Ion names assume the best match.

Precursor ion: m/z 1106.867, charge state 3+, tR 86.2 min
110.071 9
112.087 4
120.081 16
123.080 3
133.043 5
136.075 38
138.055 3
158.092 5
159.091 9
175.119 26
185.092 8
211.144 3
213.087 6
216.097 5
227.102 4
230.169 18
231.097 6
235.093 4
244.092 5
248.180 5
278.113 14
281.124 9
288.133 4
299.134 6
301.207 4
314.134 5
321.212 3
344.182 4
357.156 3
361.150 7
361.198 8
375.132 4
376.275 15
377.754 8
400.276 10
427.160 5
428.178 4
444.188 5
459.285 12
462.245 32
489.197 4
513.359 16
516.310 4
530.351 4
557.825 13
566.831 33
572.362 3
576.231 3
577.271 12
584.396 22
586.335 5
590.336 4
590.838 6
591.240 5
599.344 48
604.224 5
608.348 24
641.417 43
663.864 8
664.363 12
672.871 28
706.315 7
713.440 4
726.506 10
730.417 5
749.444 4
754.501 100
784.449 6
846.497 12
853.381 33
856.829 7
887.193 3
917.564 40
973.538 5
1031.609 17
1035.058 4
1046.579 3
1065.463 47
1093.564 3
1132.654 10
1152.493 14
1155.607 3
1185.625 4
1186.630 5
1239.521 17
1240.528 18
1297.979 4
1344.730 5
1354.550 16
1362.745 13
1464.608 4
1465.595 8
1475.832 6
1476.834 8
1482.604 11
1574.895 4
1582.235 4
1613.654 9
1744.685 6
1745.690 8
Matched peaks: 175.119 = y1; 361.198 = y2; 462.245 = y3; 577.271 = y4; 706.315 = y5; 853.381 = y6; 1065.463 = y8; 1152.493 = y9; 1239.521 = y10; 1354.550 = y11; 1482.604 = y12; 1613.654 = y13; 1744.685 = y14; 301.207 = b1; 400.276 = b2; 513.359 = b3; 584.396 = b4; 641.417 = b5; 754.501 = b6; 917.564 = b7; 1031.609 = b8; 1132.654 = b9; 1362.745 = b11; 1475.832 = b12; 1574.895 = b13; 158.092 = y1-NH3; 1464.608 = y12-H2O; 1465.595 = y12-NH3; 1344.730 = b11-H2O; 726.506 = a6; 185.092 = int(SP); 213.087 = int(PD); 216.097 = int(NT); 231.097 = int(TE); 244.092 = int(QD); 278.113 = int(YN); 288.133 = int(TW); 344.182 = int(TEL); 375.132 = int(MQD); 489.197 = int(PDFE); 604.224 = int(PDFED); 112.087 = Imm-R-NH3; 120.081 = Imm-F; 136.075 = Imm-Y; 159.091 = Imm-W; 230.169 = tag ion; 1240.528 = y10 13C; 1476.834 = b12 13C; 1745.690 = y14 13C
Plausible peptides:
- [+229.1629]-AVLAGIYNTTELVMMQDSSPDFEDTWR, 99%
Modified residues: a TMT 6/10/11-plex tag on the N-terminus
Theoretical neutral mass: 3317.5787 Da
Intensity explained: 65%
Bond coverage: 24 of 26
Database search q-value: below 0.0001

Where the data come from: Species of origin: Mus musculus. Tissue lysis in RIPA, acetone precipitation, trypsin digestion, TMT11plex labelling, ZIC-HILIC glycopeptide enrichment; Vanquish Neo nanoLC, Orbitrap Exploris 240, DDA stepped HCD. Experimental condition: strain: C57BL/6N; sex: male and female mixed in TMT set. enzyme=trypsin. These are HCD spectra acquired on Orbitrap Exploris 240.